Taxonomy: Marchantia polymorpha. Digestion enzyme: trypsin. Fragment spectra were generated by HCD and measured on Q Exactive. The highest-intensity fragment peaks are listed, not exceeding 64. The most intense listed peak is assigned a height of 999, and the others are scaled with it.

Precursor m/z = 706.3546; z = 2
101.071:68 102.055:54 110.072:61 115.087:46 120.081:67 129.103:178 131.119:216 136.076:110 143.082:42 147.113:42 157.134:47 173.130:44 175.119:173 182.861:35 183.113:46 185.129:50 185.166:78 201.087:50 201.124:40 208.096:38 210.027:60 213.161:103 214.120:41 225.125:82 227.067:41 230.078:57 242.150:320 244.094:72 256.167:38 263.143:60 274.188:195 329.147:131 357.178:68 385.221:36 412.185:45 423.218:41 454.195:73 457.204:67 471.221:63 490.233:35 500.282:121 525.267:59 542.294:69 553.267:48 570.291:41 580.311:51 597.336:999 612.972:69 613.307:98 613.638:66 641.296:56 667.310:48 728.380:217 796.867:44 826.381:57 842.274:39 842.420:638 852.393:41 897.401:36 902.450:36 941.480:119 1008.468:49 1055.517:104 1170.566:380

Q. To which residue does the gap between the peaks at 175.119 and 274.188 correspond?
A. The gap equals 99.069 and corresponds to valine (V), which has a residue mass of 99.068.

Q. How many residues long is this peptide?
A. Number of residues: 12.

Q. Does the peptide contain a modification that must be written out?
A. None.

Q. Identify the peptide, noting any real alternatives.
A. LQDNVNMPPEVR, confident, 99%

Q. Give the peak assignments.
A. 101.07: imm. Q | 102.06: imm. E | 175.12: y1 | 214.12: NV internal | 225.13: b2-NH3 | 230.08: DN internal | 242.15: b2 | 244.09: QD internal | 274.19: y2 | 329.15: DNV internal | 357.18: b3 | 385.22: y3-H2O | 454.20: b4-NH3 | 457.20: QDNV internal | 471.22: b4 | 500.28: y4 | 542.29: a5 | 553.27: b5-NH3 | 570.29: b5 | 580.31: y5-NH3 | 597.34: y5 | 641.30: y11-NH3^2+ | 667.31: b6-NH3 | 728.38: y6 | 842.42: y7 | 941.48: y8 | 1170.57: y10

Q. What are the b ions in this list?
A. b2, b3, b4 and b5.

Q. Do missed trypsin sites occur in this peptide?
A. No.

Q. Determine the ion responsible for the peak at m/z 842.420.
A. m/z 842.420 is due to y7, that is, the last 7 residues (NMPPEVR), charge 1+.

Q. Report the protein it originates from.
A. Uncharacterized protein (Mp_4g05140, A0AAF6B6J3), residues 1190 to 1201.